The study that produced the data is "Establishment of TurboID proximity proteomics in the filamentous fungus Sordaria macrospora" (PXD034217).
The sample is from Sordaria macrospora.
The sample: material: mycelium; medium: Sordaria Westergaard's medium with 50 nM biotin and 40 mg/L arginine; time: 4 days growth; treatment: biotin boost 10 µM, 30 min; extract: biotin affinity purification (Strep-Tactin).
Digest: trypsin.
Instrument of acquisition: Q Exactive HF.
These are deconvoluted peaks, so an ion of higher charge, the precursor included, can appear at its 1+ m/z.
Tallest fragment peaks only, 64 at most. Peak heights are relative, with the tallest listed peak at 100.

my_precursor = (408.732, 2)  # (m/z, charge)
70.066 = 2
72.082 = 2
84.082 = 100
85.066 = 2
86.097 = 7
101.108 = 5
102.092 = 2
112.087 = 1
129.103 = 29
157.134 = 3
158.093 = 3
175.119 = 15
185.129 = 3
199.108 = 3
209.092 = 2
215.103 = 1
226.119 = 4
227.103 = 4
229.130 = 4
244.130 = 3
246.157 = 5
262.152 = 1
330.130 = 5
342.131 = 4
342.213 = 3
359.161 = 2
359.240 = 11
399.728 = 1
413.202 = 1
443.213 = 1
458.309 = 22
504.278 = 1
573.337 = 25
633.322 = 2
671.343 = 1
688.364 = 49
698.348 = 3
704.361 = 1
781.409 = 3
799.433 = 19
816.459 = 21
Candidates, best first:
* KDDVLAR, near certain, 99%
Mods: none
Elemental formula: C34H61N11O12
Monoisotopic mass: 815.4501 Da
Matched intensity: 81%
Bonds covered: 6 of 6
From protein: Pyruvate carboxylase (SMACR_05967, A0A8S8ZUM7)
Protein positions: 898-904
Stretches of unproven order: none
Labelled peaks:
84.08	immonium K-NH3
688.36	y6
573.34	y5
458.31	y4
816.46	precursor
175.12	y1
359.24	y3
86.10	immonium L/I
330.13	int DDV
101.11	a1
246.16	y2
226.12	b2-H2O
229.13	y2-NH3
227.10	b2-NH3
342.13	b3-NH3
342.21	y3-NH3
244.13	b2
157.13	int LA-CO
158.09	y1-NH3
185.13	int LA
359.16	b3
72.08	immonium V
399.73	precursor-H2O++
443.21	int DDVL
112.09	immonium R-NH3
671.34	y6-NH3
215.10	int DV